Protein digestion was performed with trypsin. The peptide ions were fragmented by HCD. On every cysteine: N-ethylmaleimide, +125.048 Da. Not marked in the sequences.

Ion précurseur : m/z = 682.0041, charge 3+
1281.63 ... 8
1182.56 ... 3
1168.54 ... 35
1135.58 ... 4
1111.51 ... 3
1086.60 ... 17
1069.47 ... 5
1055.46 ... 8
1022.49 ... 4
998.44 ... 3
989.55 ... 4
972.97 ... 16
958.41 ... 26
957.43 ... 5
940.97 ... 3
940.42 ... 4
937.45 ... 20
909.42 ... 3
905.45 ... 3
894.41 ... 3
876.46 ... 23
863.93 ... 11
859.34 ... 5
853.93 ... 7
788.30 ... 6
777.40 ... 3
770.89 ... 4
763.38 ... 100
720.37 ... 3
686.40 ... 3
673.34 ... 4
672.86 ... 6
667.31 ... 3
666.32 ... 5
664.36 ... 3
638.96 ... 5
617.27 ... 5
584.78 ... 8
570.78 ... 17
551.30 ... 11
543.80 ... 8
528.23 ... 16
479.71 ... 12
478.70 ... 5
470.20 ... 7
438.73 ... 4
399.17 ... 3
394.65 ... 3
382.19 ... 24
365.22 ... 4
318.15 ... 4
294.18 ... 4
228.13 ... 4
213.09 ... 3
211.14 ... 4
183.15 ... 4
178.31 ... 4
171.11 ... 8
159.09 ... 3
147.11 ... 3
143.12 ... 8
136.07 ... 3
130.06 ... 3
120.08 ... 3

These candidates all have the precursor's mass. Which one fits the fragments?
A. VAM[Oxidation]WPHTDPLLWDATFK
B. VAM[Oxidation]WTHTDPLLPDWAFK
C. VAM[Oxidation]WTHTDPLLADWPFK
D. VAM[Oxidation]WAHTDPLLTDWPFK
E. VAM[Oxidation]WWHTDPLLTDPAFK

B
How many b and y ions match? 8 for A, 26 for B, 23 for C, 8 for D and 9 for E.

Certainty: 99%
Ions assigned:
147.11  y1
294.18  y2
365.22  y3
551.30  y4
666.32  y5
763.38  y6
382.19  y6^2
876.46  y7
438.73  y7^2
989.55  y8
1086.60  y9
543.80  y9^2
720.37  y12^2
770.89  y13^2
863.93  y14^2
937.45  y15^2
972.97  y16^2
171.11  b2
318.15  b3
958.41  b8
479.71  b8^2
1055.46  b9
528.23  b9^2
1168.54  b10
584.78  b10^2
1281.63  b11
905.45  y15-CH4SO^2
940.97  y16-CH4SO^2
894.41  b8-CH4SO
143.12  a2
183.15  int. PL-CO
211.14  int. PL
213.09  int. DP
399.17  int. PDW
470.20  int. PDWA
617.27  int. PDWAF
120.08  imm(F)
159.09  imm(W)